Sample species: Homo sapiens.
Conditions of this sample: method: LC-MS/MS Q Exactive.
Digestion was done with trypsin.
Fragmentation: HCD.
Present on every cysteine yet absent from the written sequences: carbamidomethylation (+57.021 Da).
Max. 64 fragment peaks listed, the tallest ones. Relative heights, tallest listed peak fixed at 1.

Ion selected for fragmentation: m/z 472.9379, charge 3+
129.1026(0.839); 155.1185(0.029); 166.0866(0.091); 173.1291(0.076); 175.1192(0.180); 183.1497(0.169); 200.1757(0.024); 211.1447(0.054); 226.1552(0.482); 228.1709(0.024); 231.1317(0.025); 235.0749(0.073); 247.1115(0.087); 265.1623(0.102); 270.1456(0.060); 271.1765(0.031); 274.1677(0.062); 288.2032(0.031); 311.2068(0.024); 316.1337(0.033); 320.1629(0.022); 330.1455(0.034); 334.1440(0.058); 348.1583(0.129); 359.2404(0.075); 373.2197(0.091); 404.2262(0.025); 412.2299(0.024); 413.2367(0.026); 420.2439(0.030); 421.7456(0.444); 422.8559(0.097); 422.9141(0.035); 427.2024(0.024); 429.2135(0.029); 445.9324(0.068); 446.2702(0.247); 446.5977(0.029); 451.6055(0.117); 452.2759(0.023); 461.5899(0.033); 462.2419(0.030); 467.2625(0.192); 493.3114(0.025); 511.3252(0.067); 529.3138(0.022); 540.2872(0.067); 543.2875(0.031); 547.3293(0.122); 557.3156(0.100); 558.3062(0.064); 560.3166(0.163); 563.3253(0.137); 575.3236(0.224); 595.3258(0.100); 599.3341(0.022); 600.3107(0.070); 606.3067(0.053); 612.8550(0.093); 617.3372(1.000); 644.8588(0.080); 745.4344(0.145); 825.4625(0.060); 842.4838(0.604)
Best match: KVM(ox)SIPKGNSALR (prob. 99%)
PTMs: oxidation on M3 | Chemical formula: C60H109N19O18S | Precursor error: +0.0 ppm | Intensity explained: 72% | Protein: Protein adenylyltransferase FICD (FICD, Q9BVA6) | Residues: 204-216
Fragment ions:
175.1192	y1
200.1757	a2
211.1447	b2-NH3
226.1552	internal PK
228.1709	b2
235.0749	internal M(ox)S
247.1115	internal VM(ox)
271.1765	y2-NH3
288.2032	y2
311.2068	b3-CH4SO
316.1337	internal VM(ox)S-H2O
334.1440	internal VM(ox)S
348.1583	internal M(ox)SI
359.2404	y3
373.2197	y7^2
413.2367	y8-NH3^2
420.2439	b8-H2O^2
421.7456	y8^2
446.2702	y4
451.6055	prec-CH4SO^3
462.2419	b4
467.2625	prec-NH3^3
511.3252	b5-CH4SO
543.2875	y5-NH3
547.3293	a5
557.3156	b5-H2O
560.3166	y5
563.3253	y11-CH4SO^2
575.3236	b5
595.3258	y11^2
600.3107	y6-NH3
612.8550	y12-CH4SO^2
617.3372	y6
644.8588	y12^2
745.4344	y7
825.4625	y8-NH3
842.4838	y8